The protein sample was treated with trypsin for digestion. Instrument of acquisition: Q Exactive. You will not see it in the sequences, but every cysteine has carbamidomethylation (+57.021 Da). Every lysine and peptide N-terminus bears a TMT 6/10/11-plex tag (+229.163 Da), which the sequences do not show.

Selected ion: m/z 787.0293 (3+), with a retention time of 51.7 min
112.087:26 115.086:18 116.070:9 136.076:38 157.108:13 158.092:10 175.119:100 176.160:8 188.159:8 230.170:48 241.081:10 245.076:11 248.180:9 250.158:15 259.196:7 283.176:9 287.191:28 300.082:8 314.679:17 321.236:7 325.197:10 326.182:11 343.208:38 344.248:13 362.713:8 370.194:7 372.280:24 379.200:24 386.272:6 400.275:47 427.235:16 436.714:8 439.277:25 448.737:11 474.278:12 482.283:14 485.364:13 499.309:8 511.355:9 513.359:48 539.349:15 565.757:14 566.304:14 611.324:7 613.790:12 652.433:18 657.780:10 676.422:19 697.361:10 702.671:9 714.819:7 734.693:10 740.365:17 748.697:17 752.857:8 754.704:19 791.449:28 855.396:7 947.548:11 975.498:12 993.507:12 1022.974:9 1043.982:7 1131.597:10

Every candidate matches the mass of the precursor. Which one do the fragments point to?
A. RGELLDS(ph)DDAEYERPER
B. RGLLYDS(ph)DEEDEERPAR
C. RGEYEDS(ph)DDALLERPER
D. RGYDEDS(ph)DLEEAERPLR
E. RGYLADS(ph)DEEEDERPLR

Option: B; peptide: RGLLYDS(ph)DEEDEERPAR. Match counts for b and y ions: 3 for A, 11 for B, 2 for C, 2 for D and 2 for E.

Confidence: 0.99
Peak assignments: 175.12 y1, 343.21 y3, 499.31 y4, 250.16 y4 2+, 314.68 y5 2+, 379.20 y6 2+, 436.71 y7 2+, 565.76 y9 2+, 386.27 b1, 947.55 b6, 474.28 b6 2+, 157.11 y1-H2O, 158.09 y1-NH3, 325.20 y3-H2O, 326.18 y3-NH3, 482.28 y4-NH3, 611.32 y5-NH3, 740.37 y6-NH3, 370.19 y6-H2O 2+, 855.40 y7-NH3, 657.78 y11-H3PO4 2+, 539.35 b3-NH3, 652.43 b4-NH3, 1131.60 b8-H3PO4, 566.30 b8-H3PO4 2+, 752.86 b11-H3PO4 2+, 245.08 internal DE, 112.09 imm R-NH3, 136.08 imm Y, 230.17 cleaved tag